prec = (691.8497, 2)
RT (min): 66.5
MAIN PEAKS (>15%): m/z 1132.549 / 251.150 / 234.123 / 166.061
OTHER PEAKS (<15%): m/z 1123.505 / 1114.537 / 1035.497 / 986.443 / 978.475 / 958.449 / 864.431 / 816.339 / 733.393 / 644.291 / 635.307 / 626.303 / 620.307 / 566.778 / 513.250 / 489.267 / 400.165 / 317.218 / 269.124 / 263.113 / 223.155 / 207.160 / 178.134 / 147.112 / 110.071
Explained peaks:
| m/z | ion |
|---|---|
| 147.112 | y1 |
| 317.218 | y3 |
| 489.267 | y5 |
| 620.307 | y6 |
| 733.393 | y7 |
| 864.431 | y8 |
| 978.475 | y9 |
| 1035.497 | y10 |
| 1132.549 | y11 |
| 566.778 | y11^2 |
| 635.307 | y12^2 |
| 251.150 | b2 |
| 1123.505 | b11 |
| 223.155 | a2 |
| 269.124 | int PGN |
| 400.165 | int PGNM |
| 513.250 | int PGNML |
| 644.291 | int PGNMLM |
| 110.071 | Imm-H |
Putative IDs:
  IHPGNMLMGN(deam)GLK, probability 95%
Mods: deamidation on N10 | Formula: C59H99N17O17S2 | Calculated mass: 1381.6846 Da | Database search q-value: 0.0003 | Neutral mass: 1381.685 Da

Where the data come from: The proteins had been digested by trypsin. The instrument used was LTQ Orbitrap Elite.